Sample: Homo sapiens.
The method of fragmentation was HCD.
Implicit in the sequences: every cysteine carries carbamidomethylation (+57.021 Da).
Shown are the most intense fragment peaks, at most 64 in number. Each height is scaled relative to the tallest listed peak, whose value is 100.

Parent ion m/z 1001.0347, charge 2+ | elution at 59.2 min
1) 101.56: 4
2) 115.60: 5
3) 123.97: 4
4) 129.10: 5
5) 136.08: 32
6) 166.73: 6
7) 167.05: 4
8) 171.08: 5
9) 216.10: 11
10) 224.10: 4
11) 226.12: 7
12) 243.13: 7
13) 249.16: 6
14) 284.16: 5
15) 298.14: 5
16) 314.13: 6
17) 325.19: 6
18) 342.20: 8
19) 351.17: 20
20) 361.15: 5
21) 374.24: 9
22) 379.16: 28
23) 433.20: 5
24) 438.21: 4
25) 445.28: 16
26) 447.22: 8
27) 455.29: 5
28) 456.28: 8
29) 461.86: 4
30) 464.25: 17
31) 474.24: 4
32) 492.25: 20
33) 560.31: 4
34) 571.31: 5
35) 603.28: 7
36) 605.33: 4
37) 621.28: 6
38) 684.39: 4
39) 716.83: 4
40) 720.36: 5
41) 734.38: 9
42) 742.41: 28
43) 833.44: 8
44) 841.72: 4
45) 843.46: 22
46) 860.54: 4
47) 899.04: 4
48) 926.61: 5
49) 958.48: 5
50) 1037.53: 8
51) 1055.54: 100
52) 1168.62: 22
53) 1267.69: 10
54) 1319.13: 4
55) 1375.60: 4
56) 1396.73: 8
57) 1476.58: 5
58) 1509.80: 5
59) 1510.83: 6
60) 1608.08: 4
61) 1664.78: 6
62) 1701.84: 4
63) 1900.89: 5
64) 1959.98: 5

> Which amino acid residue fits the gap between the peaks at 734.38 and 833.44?
Measured gap 99.06 versus residue mass 99.07: a match to valine (V).

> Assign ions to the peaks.
374.24 -> y4, 445.28 -> y5, 742.41 -> y8, 843.46 -> y9, 958.48 -> y10, 1055.54 -> y11, 1168.62 -> y12, 1267.69 -> y13, 1396.73 -> y14, 1509.80 -> y15, 216.10 -> b3, 379.16 -> b4, 492.25 -> b5, 605.33 -> b6, 734.38 -> b7, 833.44 -> b8, 129.10 -> y1-18, 1037.53 -> y11-18, 361.15 -> b4-18, 474.24 -> b5-18, 351.17 -> a4, 464.25 -> a5, 243.13 -> internal IE, 298.14 -> internal PAE, 314.13 -> internal PDT, 342.20 -> internal IEV, 455.29 -> internal IIEV, 136.08 -> imm. Y

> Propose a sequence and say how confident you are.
{"SGAYIIEVIPDTPAEAGGLK": "99%"}

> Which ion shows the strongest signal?
Ion y11 is the peak at m/z 1055.54: the last 11 residues (PDTPAEAGGLK), charge 1+.

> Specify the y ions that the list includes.
y4, y5, y8, y9, y10, y11, y12, y13, y14 and y15.